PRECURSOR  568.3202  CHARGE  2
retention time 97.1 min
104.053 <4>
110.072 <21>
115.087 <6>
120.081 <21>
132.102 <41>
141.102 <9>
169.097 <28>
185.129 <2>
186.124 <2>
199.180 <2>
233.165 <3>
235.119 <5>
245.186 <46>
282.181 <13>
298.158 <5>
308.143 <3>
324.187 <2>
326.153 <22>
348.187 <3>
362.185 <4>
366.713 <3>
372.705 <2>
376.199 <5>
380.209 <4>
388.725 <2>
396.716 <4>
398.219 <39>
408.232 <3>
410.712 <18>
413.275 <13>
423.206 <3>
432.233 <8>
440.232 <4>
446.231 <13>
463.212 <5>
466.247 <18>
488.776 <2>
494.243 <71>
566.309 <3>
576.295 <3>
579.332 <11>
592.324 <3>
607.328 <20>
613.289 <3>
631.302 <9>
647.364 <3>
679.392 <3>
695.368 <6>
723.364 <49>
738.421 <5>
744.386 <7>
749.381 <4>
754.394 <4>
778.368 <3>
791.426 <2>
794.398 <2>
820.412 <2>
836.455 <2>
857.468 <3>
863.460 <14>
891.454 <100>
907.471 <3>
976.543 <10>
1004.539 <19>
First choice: FLHPPMPALL
Est. probability: 99%
Molecular formula: C56H86N12O11S
Monoisotopic mass: 1134.6260 Da
Share of listed intensity explained: 81%
Cleavages seen: 6 of 9
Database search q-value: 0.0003
Protein match: NAD-capped RNA hydrolase NUDT12 (NUDT12, Q9BQG2)
Residues: 249-258
Organism: Homo sapiens
Fragment assignments: [(891.45, "b8+"), (494.24, "internal PPMPA"), (723.36, "b6+"), (245.19, "y2+"), (132.10, "y1+"), (398.22, "b3+"), (169.10, "internal PA"), (326.15, "internal PPM"), (120.08, "imm(F)"), (110.07, "imm(H)"), (607.33, "internal PPMPAL"), (1004.54, "b9+"), (410.71, "b7++"), (863.46, "a8+"), (446.23, "b8++"), (413.28, "y4+"), (282.18, "internal PAL"), (976.54, "a9+"), (141.10, "internal PA-CO"), (695.37, "a6+"), (235.12, "internal HP"), (463.21, "internal HPPM"), (738.42, "y7+"), (362.19, "b6++"), (380.21, "b3-H2O+"), (104.05, "imm(M)"), (592.32, "b5+"), (233.17, "a2+"), (423.21, "internal PPMP"), (185.13, "internal AL"), (820.41, "b7+")]

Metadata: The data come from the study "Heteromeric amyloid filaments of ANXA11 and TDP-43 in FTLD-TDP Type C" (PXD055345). The sample derives from Homo sapiens. Sample details: material: prefrontal cortex, sarkosyl-insoluble filament extract; clinical group: FTLD-TDP type C; extract: sarkosyl-insoluble, chymotrypsin digest; fraction: 3. Protein cleavage by chymotrypsin. Peptides were fragmented with HCD and the spectra were recorded on Q Exactive Plus.